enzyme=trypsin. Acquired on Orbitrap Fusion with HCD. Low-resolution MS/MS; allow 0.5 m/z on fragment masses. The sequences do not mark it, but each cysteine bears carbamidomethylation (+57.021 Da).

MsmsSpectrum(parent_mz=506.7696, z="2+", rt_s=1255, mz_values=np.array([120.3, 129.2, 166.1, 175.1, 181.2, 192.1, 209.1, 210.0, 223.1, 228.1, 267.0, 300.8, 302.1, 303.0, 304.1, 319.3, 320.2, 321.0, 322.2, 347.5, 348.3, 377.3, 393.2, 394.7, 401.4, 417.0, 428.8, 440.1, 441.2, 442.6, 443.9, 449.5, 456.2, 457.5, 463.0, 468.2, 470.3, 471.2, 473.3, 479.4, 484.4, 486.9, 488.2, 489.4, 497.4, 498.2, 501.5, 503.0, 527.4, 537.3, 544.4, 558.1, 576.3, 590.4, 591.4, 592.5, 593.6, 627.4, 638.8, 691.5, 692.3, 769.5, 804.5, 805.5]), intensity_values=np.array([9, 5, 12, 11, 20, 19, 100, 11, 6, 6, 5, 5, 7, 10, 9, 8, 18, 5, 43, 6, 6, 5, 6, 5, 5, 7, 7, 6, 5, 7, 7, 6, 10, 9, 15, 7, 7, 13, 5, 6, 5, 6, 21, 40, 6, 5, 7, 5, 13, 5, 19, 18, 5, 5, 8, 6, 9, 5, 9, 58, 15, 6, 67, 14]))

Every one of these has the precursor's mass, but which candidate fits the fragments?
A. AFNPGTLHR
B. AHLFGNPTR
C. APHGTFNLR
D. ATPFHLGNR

AHLFGNPTR, labeled B. Matched fragment ions of the b and y series: 3 for A, 9 for B, 2 for C and 3 for D.

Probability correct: 98%
Assignments: y1 at 175.1, y5 at 544.4, y6 at 691.5, y7 at 804.5, y8²⁺ at 471.2, b2 at 209.1, b3 at 322.2, y4-NH3 at 470.3, y5-NH3 at 527.4, a2 at 181.2, imm(F) at 120.3, y6+i at 692.3, y7+i at 805.5